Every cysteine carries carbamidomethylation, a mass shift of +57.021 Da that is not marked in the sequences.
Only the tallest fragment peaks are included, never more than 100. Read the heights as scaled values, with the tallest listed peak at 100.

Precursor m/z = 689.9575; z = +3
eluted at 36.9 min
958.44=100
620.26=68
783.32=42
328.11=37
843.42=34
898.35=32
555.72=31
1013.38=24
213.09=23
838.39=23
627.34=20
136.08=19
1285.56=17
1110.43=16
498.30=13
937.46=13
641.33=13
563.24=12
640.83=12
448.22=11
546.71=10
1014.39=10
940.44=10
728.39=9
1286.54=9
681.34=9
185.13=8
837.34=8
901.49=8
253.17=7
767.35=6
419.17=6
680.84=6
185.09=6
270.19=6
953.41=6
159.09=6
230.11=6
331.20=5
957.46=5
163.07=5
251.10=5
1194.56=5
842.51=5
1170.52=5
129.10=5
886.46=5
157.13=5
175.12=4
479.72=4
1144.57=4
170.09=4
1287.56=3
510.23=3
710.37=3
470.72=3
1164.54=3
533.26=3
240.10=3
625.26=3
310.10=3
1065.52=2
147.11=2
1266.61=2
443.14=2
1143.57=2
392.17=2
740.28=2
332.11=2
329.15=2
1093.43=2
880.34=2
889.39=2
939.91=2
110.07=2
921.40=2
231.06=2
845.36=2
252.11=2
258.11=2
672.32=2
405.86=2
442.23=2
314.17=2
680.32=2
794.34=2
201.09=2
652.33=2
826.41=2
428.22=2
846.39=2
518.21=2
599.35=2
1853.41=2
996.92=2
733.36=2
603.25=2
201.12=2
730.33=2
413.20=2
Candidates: {"IRLDETDDPDDYGDRESG": "fairly confident"}
Mods: none; Chemical formula: C83H126N24O38; Matched intensity: 68%; Backbone bonds with an ion: 14 of 17; Source protein: Calpain-1 catalytic subunit (CAPN1, P07384); Residues: 399-416; Species: Homo sapiens; Precursor neutral mass: 2066.851 Da
Peak labels: immonium Y (136.08), y2 (163.07), int(DP-CO) (185.09), int(DP) (213.09), int(DD) (231.06), b2-NH3 (253.17), b2 (270.19), b5 2+ (314.17), int(DDP) (328.11), int(TDD) (332.11), y7 2+ (392.17), b7-H2O 2+ (413.20), int(DDPD) (443.14), y4 (448.22), b8-H2O 2+ (470.72), b8 2+ (479.72), b4 (498.30), y10-H2O 2+ (546.71), y10 2+ (555.72), y5 (563.24), a5 (599.35), y6 (620.26), b5 (627.34), b6-H2O (710.37), b6 (728.39), y7 (783.32), b7 (843.42), y8-H2O (880.34), y8 (898.35), b8-H2O (940.44), b16 2+ (953.41), b8 (958.44), b17 2+ (996.92), y9 (1013.38), y10 (1110.43), b10 (1170.52), b11 (1285.56)

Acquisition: Source organism: Homo sapiens. Frag. method: HCD.